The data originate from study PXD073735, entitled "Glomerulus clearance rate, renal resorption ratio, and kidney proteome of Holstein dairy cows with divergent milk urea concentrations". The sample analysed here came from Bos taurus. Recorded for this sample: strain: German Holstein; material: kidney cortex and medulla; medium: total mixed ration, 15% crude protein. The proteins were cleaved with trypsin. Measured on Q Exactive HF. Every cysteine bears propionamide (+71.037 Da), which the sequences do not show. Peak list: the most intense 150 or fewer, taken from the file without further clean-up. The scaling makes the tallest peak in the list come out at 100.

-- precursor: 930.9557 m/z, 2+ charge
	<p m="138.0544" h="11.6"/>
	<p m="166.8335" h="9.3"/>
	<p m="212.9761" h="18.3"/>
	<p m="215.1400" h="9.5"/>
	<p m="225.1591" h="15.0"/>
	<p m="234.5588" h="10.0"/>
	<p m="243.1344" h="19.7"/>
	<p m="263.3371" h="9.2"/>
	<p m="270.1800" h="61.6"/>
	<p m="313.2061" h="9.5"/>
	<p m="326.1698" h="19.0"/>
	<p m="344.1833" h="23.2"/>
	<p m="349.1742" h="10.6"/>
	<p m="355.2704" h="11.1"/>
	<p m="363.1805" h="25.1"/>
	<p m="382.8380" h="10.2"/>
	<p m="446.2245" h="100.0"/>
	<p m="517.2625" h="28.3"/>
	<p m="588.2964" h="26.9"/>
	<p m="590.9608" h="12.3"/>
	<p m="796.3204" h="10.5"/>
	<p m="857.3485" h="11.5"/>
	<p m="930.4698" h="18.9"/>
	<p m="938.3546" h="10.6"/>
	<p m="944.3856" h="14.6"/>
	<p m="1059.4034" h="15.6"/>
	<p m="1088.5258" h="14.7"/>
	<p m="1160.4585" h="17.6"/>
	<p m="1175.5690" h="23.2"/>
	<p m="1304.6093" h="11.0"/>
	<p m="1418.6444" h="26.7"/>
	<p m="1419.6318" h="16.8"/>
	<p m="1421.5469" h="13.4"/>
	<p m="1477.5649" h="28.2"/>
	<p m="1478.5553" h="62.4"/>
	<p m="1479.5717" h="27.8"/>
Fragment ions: y3 +SDK (349.1742) | y4 +P (446.2245) | y5 +A (517.2625) | y6 +A (588.2964) | y10 (1088.5258) | y11 +S (1175.5690) | y12 +E (1304.6093) | y13 +N (1418.6444) | b2 +IE (243.1344) | b3 +T (344.1833) | b3-H2O (326.1698) | a2 (215.1400)
Shortlist:
1. IETVNESW[Oxidation]NALAAPSDK, likely
Precursor neutral mass: 1859.897 Da